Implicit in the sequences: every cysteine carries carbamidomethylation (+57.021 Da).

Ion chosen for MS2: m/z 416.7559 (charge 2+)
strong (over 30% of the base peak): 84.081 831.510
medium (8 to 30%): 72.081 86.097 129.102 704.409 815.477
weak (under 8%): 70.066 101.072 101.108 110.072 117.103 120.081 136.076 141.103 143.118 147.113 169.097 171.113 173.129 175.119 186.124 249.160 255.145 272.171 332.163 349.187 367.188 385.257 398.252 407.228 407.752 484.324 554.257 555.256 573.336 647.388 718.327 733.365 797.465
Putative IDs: {"KGYVLPR": 0.99}
Mods: none; Elemental formula: C39H65N11O9; Calculated monoisotopic mass: 831.4967 Da; Mass error: +0.7 ppm; Intensity explained: 43%; Precursor neutral mass: 831.497 Da; Order not fixed by the main ion series: none
Assigned peaks: imm. K-NH3 84.081, y_6+ 704.409, imm. L/I 86.097, imm. V 72.081, y_1+ 175.119, y_4+ 484.324, y_5+ 647.388, imm. Y 136.076, y_3+ 385.257, y_2+ 272.171, y_2-NH3+ 255.145, imm. P 70.066, a_1+ 101.108, b_2-NH3+ 169.097, b_2+ 186.124, b_3+ 349.187, p-H2O++ 407.752, b_3-NH3+ 332.163

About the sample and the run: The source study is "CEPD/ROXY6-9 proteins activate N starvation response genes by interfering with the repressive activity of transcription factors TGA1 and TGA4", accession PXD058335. Source species: Arabidopsis thaliana. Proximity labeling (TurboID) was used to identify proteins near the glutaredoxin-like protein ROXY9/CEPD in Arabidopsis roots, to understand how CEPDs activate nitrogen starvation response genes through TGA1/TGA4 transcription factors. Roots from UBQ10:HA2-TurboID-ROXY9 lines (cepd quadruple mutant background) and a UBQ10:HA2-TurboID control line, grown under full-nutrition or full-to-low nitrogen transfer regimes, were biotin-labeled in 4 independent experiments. Cleavage enzyme: trypsin. Acquisition was done on Q Exactive HF. Fragments with a clear isotope pattern were recalculated as singly charged ions.